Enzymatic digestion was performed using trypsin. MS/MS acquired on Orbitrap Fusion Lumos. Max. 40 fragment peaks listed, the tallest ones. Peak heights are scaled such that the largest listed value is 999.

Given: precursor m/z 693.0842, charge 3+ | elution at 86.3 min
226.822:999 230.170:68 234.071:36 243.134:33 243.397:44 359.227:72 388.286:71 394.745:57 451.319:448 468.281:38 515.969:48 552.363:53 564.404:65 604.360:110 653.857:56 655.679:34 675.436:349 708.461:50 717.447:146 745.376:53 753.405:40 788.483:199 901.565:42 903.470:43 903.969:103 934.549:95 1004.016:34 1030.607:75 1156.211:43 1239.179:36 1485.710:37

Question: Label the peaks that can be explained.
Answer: 451.32 = y1 +K(+304.21) | 708.46 = y4 +GTV | 934.55 = y6 +PE | 604.36 = b3 +(+304.21)-DIA | 717.45 = b4 +L | 788.48 = b5 +A | 901.57 = b6 +L | 1030.61 = b7 +E

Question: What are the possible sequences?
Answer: (+304.21)-DIALALEIPEGTVK(+304.21)
Estimated probability: 0.99
Other contenders: none found

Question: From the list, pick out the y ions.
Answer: y1, y4 and y6.

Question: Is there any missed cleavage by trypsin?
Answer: There are none.

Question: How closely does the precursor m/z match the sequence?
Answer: We calculate m/z 693.0849, so the error is -1.0 ppm.

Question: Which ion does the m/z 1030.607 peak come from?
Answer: That's b7 at m/z 1030.607, in other words the first 7 residues (DIALALE), charge 1+.